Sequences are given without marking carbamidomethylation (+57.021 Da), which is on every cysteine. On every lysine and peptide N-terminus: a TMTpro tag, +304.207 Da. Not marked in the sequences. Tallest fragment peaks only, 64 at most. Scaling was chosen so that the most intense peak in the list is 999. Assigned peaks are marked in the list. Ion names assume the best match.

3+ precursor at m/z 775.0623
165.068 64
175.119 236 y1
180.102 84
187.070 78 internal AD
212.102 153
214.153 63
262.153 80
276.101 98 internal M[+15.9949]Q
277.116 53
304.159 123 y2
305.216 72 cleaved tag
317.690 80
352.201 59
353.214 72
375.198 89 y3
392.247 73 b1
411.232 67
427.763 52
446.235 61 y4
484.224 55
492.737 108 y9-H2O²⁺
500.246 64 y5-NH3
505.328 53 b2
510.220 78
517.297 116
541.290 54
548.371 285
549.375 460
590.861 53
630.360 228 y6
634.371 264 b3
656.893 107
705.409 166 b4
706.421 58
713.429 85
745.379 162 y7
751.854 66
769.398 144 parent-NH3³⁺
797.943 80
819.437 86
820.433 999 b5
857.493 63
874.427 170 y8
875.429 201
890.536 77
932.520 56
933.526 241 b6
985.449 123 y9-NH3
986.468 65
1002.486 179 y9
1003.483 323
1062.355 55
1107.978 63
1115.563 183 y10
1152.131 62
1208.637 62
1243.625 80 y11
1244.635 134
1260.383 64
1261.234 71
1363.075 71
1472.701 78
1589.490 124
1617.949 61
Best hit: SLEADLM[+15.9949]QLQEDLAAAER (0.99)
Chemical formula: C91[13C]7H164N24[15N]2O36S
Monoisotopic mass: 2322.1698 Da
Backbone bonds with an ion: 16 of 17
Species: Homo sapiens
Precursor neutral mass: 2322.165 Da

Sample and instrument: The material is from Homo sapiens. The sample: run type: fraction series; material: spinal cord tissue; extract: high-pH reversed-phase peptide fraction; fraction: 54. The proteins were cleaved with trypsin. The instrument in this experiment was Orbitrap Astral; ions were fragmented by HCD.